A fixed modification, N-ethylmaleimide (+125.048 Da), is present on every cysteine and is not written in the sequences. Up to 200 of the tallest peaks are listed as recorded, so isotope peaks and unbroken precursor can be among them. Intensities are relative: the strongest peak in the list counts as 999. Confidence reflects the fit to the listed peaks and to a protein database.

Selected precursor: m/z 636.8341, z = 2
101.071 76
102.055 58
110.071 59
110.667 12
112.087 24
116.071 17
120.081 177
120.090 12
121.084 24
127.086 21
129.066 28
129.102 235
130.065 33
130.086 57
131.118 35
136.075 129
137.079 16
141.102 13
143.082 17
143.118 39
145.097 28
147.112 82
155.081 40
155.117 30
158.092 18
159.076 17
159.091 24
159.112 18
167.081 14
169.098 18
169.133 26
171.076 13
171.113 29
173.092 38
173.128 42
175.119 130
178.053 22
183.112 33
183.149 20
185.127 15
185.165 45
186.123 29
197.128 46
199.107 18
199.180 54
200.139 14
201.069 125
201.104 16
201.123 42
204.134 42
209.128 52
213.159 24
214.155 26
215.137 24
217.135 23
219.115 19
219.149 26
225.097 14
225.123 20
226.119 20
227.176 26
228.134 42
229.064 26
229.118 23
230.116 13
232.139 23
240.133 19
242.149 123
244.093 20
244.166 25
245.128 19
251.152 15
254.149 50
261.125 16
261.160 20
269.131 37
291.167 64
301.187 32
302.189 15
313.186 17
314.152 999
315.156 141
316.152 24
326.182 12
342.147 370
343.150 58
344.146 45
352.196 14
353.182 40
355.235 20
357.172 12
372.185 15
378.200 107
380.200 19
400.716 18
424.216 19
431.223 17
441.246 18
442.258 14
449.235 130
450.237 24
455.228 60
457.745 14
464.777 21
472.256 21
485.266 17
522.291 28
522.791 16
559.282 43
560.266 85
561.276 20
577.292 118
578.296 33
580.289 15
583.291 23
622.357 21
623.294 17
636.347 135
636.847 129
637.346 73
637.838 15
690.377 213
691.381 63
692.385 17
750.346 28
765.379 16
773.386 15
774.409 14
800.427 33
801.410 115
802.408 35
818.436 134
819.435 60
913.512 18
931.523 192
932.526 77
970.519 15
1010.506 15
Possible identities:
* CLLQIQASSGK	99%
Mods: only the fixed ones | Calculated monoisotopic mass: 1271.6544 Da | Error: -0.6 ppm | Intensity explained: 59% | Measured neutral mass: 1271.654 Da
Interpreted peaks: imm. Q 101.071 | y1-H2O 129.102 | y1-NH3 130.086 | y1 147.112 | internal AS 159.076 | y2-H2O 186.123 | internal LL-CO 199.180 | a1 201.069 | y2 204.134 | internal LQ-CO 214.155 | y5²⁺ 225.123 | internal LL 227.176 | internal LQ 242.149 | y3 291.167 | internal IQA 313.186 | a2 314.152 | a2 iso1 315.156 | b2 342.147 | b2 iso1 343.150 | internal LLQ 355.235 | y4 378.200 | y8-H2O²⁺ 400.716 | y5-H2O 431.223 | internal QIQA 441.246 | y5 449.235 | y5 iso1 450.237 | b3 455.228 | y9-NH3²⁺ 457.745 | y6-H2O 559.282 | y6-NH3 560.266 | y6 577.292 | y6 iso1 578.296 | b4 583.291 | y7 690.377 | y7 iso1 691.381 | y7 iso2 692.385 | y8-H2O 800.427 | y8-NH3 801.410 | y8-NH3 iso1 802.408 | y8 818.436 | y8 iso1 819.435 | y9-H2O 913.512 | y9 931.523 | y9 iso1 932.526

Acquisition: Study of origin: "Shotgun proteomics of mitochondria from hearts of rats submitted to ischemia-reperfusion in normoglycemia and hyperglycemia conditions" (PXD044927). Sample from Rattus norvegicus. Recorded for this sample: material: cardiac mitochondria; treatment: ex vivo ischemia-reperfusion; medium: hyperglycemic Krebs-Henseleit buffer. Proteolysis was carried out with trypsin. Run on Q Exactive HF.